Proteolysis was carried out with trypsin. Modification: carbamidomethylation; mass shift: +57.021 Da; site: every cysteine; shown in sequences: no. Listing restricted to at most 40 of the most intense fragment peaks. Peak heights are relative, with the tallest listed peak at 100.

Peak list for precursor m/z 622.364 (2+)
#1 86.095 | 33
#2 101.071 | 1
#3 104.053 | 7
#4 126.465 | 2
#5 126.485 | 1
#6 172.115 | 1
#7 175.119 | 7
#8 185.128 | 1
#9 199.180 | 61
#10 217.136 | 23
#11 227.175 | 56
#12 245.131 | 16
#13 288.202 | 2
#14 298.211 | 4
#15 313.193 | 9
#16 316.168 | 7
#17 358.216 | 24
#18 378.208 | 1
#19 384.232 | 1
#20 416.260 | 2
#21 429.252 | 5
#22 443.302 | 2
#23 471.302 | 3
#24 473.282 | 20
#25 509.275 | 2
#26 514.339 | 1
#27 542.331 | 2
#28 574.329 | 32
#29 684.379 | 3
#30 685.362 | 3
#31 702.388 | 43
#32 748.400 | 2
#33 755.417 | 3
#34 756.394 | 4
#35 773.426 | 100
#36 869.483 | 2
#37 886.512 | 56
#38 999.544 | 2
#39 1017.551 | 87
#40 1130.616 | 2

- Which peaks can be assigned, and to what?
  175.119 y1, 288.202 y2, 416.260 y3, 473.282 y4, 574.329 y5, 702.388 y6, 773.426 y7, 886.512 y8, 1017.551 y9, 509.275 y9++, 227.175 b2, 358.216 b3, 471.302 b4, 542.331 b5, 684.379 y6-H2O, 685.362 y6-NH3, 755.417 y7-H2O, 756.394 y7-NH3, 378.208 y7-H2O++, 869.483 y8-NH3, 999.544 y9-H2O, 199.180 a2, 443.302 a4, 514.339 a5, 185.128 LA internal, 217.136 IM-CO internal, 245.131 IM internal, 316.168 MLA internal, 429.252 IMLA internal, 86.095 imm L/I, 101.071 imm Q, 104.053 imm M

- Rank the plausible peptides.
  LIMLAQTGQLR
Conf.: 99%